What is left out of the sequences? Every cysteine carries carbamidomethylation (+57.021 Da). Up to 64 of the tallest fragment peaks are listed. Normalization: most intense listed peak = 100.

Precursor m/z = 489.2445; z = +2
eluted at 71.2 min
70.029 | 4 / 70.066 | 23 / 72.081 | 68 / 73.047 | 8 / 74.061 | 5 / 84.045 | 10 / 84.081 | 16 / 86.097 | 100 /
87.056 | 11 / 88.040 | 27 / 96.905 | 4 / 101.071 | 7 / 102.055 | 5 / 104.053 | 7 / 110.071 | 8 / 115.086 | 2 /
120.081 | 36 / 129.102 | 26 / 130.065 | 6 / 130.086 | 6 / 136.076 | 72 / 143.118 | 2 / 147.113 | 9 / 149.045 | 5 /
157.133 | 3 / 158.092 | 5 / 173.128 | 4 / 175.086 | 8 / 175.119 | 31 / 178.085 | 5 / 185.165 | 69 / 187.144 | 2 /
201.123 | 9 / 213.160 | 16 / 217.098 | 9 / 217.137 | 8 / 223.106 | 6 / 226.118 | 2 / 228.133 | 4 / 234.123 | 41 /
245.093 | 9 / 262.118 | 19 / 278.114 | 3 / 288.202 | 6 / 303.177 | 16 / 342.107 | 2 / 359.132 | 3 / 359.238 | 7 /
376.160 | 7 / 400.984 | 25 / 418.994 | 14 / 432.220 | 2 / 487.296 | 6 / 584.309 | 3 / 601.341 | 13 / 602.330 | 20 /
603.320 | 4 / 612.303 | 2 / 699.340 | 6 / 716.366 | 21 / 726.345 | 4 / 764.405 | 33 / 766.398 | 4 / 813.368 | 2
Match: NFNLGEQR
Est. probability: 99%
Other contenders: n/a
Mods: none
Calculated monoisotopic mass: 976.4726 Da
Precursor error: +1.8 ppm
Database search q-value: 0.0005
Precursor neutral mass: 976.474 Da
Peaks accounted for:
y1	175.119
y2	303.177
y3	432.220
y5	602.330
y6	716.366
b2	262.118
b3	376.160
y1-NH3	158.092
y5-H2O	584.309
y6-NH3	699.340
b2-NH3	245.093
b3-NH3	359.132
a1	87.056
a2	234.123
imm. E-H2O	84.045
imm. L/I	86.097
imm. Q	101.071
imm. E	102.055
imm. F	120.081

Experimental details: Sample conditions: organism: cyanobacterial consortium (Candidatus Phormidium alkaliphilum with heterotrophic bacteria); material: cell pellet; treatment: 13C-bicarbonate (2% 13C); setting: stirred photobioreactor, 16:8 h light:dark. The proteins had been digested by trypsin. The instrument was Q Exactive, and the fragmentation method was HCD.